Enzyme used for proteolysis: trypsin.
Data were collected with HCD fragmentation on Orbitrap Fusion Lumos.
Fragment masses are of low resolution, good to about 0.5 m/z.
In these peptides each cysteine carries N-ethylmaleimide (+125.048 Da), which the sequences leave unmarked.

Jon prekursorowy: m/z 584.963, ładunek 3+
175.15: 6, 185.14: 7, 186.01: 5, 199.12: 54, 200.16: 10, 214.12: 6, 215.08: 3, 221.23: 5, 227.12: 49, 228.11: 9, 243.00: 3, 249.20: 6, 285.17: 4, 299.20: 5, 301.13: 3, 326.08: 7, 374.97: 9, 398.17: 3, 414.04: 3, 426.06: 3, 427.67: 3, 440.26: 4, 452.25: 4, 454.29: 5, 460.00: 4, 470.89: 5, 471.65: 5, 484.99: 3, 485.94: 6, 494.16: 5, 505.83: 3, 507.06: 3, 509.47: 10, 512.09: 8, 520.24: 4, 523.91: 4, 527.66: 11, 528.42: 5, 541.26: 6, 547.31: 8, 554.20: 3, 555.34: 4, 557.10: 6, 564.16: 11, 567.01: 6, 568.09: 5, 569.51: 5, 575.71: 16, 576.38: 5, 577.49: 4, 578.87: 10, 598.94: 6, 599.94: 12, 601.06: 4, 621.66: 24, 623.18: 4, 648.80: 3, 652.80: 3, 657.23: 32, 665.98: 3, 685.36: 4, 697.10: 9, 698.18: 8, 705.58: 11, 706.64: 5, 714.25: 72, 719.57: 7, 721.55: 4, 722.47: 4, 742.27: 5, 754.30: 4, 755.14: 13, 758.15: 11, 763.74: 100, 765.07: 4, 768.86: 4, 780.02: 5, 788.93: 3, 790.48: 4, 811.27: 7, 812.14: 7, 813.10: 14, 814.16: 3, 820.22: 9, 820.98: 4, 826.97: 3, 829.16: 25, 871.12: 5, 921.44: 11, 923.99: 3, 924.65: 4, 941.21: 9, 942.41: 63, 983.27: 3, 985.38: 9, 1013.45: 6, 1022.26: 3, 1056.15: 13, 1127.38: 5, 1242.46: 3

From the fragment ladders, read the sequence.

The 3+ precursor ion, m/z 584.963, has neutral mass 1751.867 Da.

Series: y; read from: C-terminus; start: water plus a proton (19.018):
y1 175.15: +156.13 = R
y3 374.97: +199.82 = perhaps A + E, or L/I + S, or T + V (order unknown)
y? 714.25: +339.28 = residues left unassigned
y? 829.16: +114.91 = D
y? 942.41: +113.25 = L/I
y? 1013.45: +71.04 = A
y? 1127.38: +113.93 = N
y? 1242.46: +115.08 = D
Spacing between the final y ion and MH+: 510.41 = residues left unassigned

b ladder from the N-terminus, baseline proton = 1.007:
b2 227.12: +226.11 = perhaps E + P, or L/I + L/I (order unknown)
b3 326.08: +98.96 = V
b4 440.26: +114.18 = N

Joining the ladders at b 440.26 and y 1242.46: 71.16 = A

Putting the steps together: [226.11 Da]VNADNALD[339.28 Da][199.82 Da]R. This is not a full sequence. L is written for L/I.

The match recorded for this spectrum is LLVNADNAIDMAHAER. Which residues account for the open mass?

- LL: calculated 226.168, observed 226.11
- MAH: calculated 339.137, observed 339.28
- AE: calculated 200.080, observed 199.82
Total: 1751.862 Da calculated, 1751.867 Da from the precursor.

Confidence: confident
Peak annotations: 763.74 y14(2+); 714.25 y6; 942.41 y8; 199.12 a2; 227.12 b2; 657.23 y12(2+); 829.16 y7; 621.66 y11(2+) or b12(2+); 564.16 y10(2+); 578.87 prec-H2O(3+); 820.22 y15(2+); 374.97 y3; 547.31 y15(3+); 326.08 b3; 1013.45 y9; 175.15 y1; 1127.38 y10; 440.26 b4; 1242.46 y11